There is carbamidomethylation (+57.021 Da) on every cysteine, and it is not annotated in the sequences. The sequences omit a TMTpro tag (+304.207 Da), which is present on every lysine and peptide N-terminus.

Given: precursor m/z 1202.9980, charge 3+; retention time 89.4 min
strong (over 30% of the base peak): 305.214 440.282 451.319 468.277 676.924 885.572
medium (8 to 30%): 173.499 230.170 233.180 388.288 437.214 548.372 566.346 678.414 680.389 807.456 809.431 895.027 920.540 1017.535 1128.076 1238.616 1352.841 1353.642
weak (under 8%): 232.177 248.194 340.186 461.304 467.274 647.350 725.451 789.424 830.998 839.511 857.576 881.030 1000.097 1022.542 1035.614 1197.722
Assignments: 451.319: y(1), 566.346: y(2), 680.389: y(3), 809.431: y(4), 1022.542: y(6), 1238.616: y(8), 1353.642: y(9), 1128.076: y(18)++, 468.277: b(1), 678.414: b(3), 807.456: b(4), 920.540: b(5), 1352.841: b(6), 676.924: b(6)++, 725.451: b(7)++, 830.998: b(9)++, 895.027: b(10)++, 1000.097: b(12)++, 1035.614: b(13)++, 440.282: a(1), 340.186: internal PLE, 437.214: internal PPNQ, 647.350: internal PPNQPL, 885.572: internal PLEIK, 305.214: tag ion
Proposed peptide: YPLEIKPPNQPLAAIDSENVENDK
Confidence: almost certain
Competing matches: none close
Modified residues: only the fixed ones
Theoretical neutral mass: 3605.9763 Da
Precursor error: -1.1 ppm
Explained intensity: 78%
Cleavages seen: 17 of 23
Protein's organism: Rattus norvegicus
Precursor neutral mass: 3605.972 Da
Residues whose order the peaks leave open: P2-L3, P8-N9, P11-L12, A14-I15, S17-E18, N19-V20

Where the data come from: Sampled organism(s): Rattus norvegicus. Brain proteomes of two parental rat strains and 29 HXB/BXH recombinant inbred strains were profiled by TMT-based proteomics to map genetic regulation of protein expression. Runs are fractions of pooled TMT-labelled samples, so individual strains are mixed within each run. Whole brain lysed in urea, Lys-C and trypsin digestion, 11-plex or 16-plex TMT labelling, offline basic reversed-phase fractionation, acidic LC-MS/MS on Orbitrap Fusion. Experimental condition: material: whole brain. For digestion, trypsin was used. Note that the data were acquired on Orbitrap Fusion with HCD fragmentation.